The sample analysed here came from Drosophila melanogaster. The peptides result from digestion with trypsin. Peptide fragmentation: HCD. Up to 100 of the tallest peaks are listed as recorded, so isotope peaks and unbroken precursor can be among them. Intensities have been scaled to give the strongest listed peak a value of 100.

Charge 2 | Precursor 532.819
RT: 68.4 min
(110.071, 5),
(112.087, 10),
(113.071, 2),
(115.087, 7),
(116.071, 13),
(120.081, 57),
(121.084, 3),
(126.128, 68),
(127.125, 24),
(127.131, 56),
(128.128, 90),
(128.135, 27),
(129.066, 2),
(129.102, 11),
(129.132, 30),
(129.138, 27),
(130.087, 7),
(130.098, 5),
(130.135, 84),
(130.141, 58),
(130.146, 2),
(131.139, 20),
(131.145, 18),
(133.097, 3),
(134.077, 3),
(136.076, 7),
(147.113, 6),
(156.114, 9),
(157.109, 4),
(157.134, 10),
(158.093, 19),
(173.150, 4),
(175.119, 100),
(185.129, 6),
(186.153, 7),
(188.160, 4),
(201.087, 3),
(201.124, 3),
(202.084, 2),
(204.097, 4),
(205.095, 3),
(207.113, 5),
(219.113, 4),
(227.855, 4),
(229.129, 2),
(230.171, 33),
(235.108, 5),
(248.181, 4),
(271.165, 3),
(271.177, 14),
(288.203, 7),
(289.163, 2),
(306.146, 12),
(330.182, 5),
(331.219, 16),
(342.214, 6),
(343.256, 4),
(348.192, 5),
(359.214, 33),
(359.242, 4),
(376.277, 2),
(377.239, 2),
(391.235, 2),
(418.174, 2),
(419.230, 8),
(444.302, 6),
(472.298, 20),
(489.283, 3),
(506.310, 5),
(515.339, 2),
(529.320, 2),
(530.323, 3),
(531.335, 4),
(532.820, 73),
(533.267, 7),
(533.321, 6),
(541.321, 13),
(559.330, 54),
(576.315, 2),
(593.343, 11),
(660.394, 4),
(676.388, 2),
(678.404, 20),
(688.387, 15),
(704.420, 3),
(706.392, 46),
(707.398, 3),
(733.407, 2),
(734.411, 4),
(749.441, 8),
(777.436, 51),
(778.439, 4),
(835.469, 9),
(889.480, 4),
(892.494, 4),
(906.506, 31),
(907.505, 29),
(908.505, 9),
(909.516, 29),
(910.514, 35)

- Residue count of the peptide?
  7 residues long.

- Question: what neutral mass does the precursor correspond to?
  1063.623 Da, calculated as (m/z − 1.00728) × 2.

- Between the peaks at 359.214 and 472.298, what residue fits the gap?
  With a residue mass of 113.084, leucine or isoleucine (L/I) matches the gap of 113.084.

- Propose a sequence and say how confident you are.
  [TMT6plex]-EISFAIR
Confidence in the match: 99%

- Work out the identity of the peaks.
  175.12: y1
128.13: reporter ion
130.14: reporter ion
532.82: p++
126.13: reporter ion
130.14: reporter ion
120.08: Imm-F
127.13: reporter ion
559.33: b3
777.44: b5
706.39: b4
359.21: b1
230.17: tag ion
129.13: reporter ion
129.14: reporter ion
128.14: reporter ion
127.13: reporter ion
678.40: a4
131.14: reporter ion
472.30: b2
158.09: y1-NH3
131.15: reporter ion
331.22: a1
688.39: b4-H2O
271.18: y2-NH3
541.32: b3-H2O
306.15: internal SFA
593.34: y5
157.13: internal AI-CO
112.09: Imm-R-NH3
749.44: a5
419.23: internal ISFA
288.20: y2
533.32: p++ 13C
185.13: internal AI
444.30: a2
342.21: y3-NH3
235.11: internal SF
207.11: internal SF-CO
506.31: y4
330.18: internal ISF-H2O
348.19: internal ISF
157.11: y1-H2O
778.44: b5 13C
359.24: y3
219.11: internal FA
201.12: internal IS
121.08: Imm-F 13C
707.40: b4 13C
489.28: y4-NH3
576.32: y5-NH3
130.15: reporter ion